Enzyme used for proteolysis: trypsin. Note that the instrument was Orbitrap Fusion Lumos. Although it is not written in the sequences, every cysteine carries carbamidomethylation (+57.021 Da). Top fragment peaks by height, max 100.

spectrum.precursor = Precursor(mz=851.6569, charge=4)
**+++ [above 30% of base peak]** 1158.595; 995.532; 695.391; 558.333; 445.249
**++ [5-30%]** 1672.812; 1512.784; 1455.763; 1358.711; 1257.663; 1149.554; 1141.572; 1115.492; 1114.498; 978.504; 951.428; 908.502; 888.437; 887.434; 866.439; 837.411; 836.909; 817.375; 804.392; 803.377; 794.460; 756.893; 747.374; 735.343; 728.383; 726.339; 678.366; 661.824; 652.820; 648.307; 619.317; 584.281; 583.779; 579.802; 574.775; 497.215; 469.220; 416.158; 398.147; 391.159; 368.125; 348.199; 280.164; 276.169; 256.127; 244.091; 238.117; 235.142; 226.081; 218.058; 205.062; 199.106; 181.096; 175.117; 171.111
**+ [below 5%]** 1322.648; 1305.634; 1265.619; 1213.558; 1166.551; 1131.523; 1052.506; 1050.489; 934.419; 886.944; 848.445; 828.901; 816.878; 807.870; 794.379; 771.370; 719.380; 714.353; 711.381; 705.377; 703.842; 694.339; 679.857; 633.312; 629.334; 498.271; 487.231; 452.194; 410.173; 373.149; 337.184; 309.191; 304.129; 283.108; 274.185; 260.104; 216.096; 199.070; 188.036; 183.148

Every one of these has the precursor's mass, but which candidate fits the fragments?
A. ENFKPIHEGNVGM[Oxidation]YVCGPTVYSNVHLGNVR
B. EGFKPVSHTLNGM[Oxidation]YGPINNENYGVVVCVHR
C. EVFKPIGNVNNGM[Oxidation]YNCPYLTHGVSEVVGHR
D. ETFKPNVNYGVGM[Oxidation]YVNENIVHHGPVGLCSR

A fits best. b and y ions with a match: 34 for A, 3 for B, 1 for C and 1 for D.

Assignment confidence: 0.99
Peak annotations: 175.117 is y1; 274.185 is y2; 445.249 is y4; 558.333 is y5; 695.391 is y6; 348.199 is y6++; 794.460 is y7; 908.502 is y8; 995.532 is y9; 498.271 is y9++; 1158.595 is y10; 579.802 is y10++; 1257.663 is y11; 629.334 is y11++; 1358.711 is y12; 679.857 is y12++; 1455.763 is y13; 728.383 is y13++; 1512.784 is y14; 756.893 is y14++; 1672.812 is y15; 836.909 is y15++; 244.091 is b2; 391.159 is b3; 866.439 is b7; 1052.506 is b9; 1166.551 is b10; 583.779 is b10++; 1265.619 is b11; 633.312 is b11++; 1322.648 is b12; 661.824 is b12++; 735.343 is b13++; 816.878 is b14++; 678.366 is y6-NH3; 978.504 is y9-NH3; 1141.572 is y10-NH3; 719.380 is y13-H2O++; 226.081 is b2-H2O; 373.149 is b3-H2O; 711.381 is b6-H2O; 574.775 is b10-H2O++; 652.820 is b12-H2O++; 726.339 is b13-H2O++; 807.870 is b14-H2O++; 216.096 is a2; 171.111 is int LG; 181.096 is int PT-H2O; 199.106 is int PT; 205.062 is int GM[Oxidation]; 218.058 is int CG; 238.117 is int GPT-H2O; 256.127 is int GPT; 260.104 is int VC; 276.169 is int FK; 304.129 is int VGM[Oxidation]; 368.125 is int GM[Oxidation]Y; 410.173 is int M[Oxidation]YV; 416.158 is int CGPT; 648.307 is int PIHEGN; 584.281 is b10++ isotope; 817.375 is b14++ isotope; 837.411 is y15++ isotope